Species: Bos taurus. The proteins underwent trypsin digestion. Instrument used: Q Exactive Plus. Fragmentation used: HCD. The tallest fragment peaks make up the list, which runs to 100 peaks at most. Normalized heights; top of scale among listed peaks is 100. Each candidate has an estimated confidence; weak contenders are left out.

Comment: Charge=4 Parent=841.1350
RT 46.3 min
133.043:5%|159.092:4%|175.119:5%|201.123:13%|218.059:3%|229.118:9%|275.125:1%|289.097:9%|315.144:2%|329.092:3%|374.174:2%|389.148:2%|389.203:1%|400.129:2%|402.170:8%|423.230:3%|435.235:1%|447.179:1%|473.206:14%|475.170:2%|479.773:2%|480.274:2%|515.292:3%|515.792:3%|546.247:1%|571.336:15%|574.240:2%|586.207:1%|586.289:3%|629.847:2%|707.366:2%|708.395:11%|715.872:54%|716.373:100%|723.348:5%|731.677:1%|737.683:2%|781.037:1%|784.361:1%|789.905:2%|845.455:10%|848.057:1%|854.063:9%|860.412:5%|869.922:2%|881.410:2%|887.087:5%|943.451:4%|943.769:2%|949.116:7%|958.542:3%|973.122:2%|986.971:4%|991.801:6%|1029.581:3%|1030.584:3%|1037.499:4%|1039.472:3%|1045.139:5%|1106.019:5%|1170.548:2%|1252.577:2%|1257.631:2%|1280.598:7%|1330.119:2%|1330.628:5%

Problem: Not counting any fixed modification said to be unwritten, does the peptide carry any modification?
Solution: Yes, carbamidomethylation on C3 and carbamidomethylation on C15.

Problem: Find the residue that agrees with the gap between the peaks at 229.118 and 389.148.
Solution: For a gap of 160.030, the match is cysteine (C) with carbamidomethylation, with residue mass 160.031.

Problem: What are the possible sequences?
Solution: VEC(+57.02)GAWVGYEHTSFC(+57.02)GQQFVLERGEYPR (0.99)

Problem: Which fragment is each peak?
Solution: imm C(cam) = 133.043 | imm W = 159.092 | y1 = 175.119 | a2 = 201.123 | b2 = 229.118 | internal C(+57.02)GA = 289.097 | internal GAW = 315.144 | b3 = 389.148 | y6++ = 389.203 | y3 = 435.235 | y18+++ = 737.683 | y13++ = 789.905 | y21+++ = 854.063 | y14++ = 869.922 | y22+++ = 887.087 | y15++ = 943.451 | y23+++ = 949.116 | y16++ = 986.971 | y25+++ = 991.801 | y17++ = 1037.499 | y26+++ = 1045.139 | y18++ = 1106.019 | y19++ = 1170.548 | y21++ = 1280.598 | y22++ = 1330.119 | y22++ iso1 = 1330.628

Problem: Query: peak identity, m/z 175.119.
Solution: m/z 175.119 is labelled y1, which refers to the last residue (R), charge 1+.